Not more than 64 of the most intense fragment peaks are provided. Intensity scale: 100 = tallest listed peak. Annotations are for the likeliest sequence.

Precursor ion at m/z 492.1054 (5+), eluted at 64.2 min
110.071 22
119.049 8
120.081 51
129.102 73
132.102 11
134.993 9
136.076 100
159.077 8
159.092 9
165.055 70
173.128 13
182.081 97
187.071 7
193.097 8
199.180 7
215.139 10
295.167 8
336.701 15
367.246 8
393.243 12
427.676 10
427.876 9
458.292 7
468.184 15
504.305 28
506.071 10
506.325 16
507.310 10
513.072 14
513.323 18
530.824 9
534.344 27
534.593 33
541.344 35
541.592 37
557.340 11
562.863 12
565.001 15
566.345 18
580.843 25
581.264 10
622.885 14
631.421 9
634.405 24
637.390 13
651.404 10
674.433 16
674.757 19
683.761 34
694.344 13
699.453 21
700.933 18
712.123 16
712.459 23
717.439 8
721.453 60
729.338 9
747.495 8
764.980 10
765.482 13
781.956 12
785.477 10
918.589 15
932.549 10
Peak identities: 182.081 (y1), 295.167 (y2), 367.246 (b3), 504.305 (b4), 336.701 (b6 2+), 785.477 (b7), 393.243 (b7 2+), 932.549 (b8), 530.824 (b9 2+), 566.345 (b10 2+), 622.885 (b11 2+), 651.404 (b12 2+), 700.933 (b13 2+), 764.980 (b14 2+), 683.761 (b19 3+), 721.453 (b20 3+), 557.340 (b10-H2O 2+), 634.405 (int PPRGIL), 110.071 (Imm-H), 120.081 (Imm-F), 136.076 (Imm-Y), 765.482 (b14 2+ isotope)
Candidate peptides:
* PLRHPALFKAIGVKPPRGILLY, 99%
Monoisotopic mass: 2455.4944 Da
Precursor mass error: -1.5 ppm
Backbone bonds with an ion: 14 of 21

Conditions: Organisms in this study: Escherichia coli and Homo sapiens. Experimental condition: strain: A549; material: cells. Enzyme field: none; sample not digested. Instrument: Orbitrap Exploris 480, HCD.